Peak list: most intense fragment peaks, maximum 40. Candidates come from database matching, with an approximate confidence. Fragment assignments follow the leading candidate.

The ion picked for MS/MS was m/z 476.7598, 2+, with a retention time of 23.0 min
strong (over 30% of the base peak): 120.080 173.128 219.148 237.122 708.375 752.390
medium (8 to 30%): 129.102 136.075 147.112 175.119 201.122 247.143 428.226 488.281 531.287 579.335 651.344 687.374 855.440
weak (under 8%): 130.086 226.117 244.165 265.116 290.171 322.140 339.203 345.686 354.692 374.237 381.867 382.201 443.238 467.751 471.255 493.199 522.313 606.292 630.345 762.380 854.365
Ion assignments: 129.102 (y1-H2O), 130.086 (y1-NH3), 136.075 (immonium Y), 147.112 (y1), 173.128 (a2), 201.122 (b2), 374.237 (y3), 467.751 (precursor-H2O(2+)), 471.255 (y4-NH3), 488.281 (y4), 493.199 (int. TYNN), 651.344 (y5), 752.390 (y6)
Proposed sequence: SLTYNNLK
Match confidence: 99%
Explained intensity: 44% | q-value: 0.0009 | Species: Caenorhabditis elegans

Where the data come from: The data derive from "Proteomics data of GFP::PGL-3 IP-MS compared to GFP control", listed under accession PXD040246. The sample analysed here came from Caenorhabditis elegans. Sample conditions: material: embryos; treatment: heat stress (26 °C); extract: GFP-Trap immunoprecipitation. Enzyme used for proteolysis: trypsin. The instrument in this experiment was Orbitrap Exploris 480; ions were fragmented by HCD.